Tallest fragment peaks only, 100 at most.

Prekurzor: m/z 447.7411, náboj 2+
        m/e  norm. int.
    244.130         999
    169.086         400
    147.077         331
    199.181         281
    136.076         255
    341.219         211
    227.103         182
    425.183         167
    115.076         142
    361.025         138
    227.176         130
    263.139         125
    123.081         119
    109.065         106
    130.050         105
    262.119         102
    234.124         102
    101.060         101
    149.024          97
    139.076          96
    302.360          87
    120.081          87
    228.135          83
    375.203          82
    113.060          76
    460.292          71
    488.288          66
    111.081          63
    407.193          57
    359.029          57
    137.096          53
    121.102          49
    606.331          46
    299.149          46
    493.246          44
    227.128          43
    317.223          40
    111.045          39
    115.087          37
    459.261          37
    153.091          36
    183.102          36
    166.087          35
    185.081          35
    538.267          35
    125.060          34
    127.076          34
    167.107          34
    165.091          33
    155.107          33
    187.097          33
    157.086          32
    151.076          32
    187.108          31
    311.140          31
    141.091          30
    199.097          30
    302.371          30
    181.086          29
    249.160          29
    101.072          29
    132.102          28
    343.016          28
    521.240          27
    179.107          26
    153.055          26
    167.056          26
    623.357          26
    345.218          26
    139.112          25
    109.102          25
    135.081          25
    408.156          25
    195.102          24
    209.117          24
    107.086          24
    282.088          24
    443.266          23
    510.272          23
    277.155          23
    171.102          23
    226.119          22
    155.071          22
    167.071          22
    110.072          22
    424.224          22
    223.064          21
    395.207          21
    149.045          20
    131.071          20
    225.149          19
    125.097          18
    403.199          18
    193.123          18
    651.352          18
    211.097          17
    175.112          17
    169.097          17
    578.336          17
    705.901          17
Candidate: LLNFYPQ
Confidence in the match: 0.90
Mods: none
Precursor error: +3.3 ppm
Bond coverage: 5 of 6
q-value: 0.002
Cleavage: one end was not made by the enzyme
Matched peaks: immonium Q = 101.072 | immonium F = 120.081 | y1-NH3 = 130.050 | immonium Y = 136.076 | y1 = 147.077 | a2 = 199.181 | y2-H2O = 226.119 | y2-NH3 = 227.103 | b2 = 227.176 | y2 = 244.130 | b3 = 341.219 | int(LNF) = 375.203 | y3 = 407.193 | int(NFY) = 425.183 | a4 = 460.292 | b4 = 488.288 | int(LNFY) = 538.267 | a5 = 623.357 | b5 = 651.352

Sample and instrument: The sample is from Legionella pneumophila. Proteins were digested with trypsin. The fragmentation method was HCD, and the measurements were made on Q Exactive.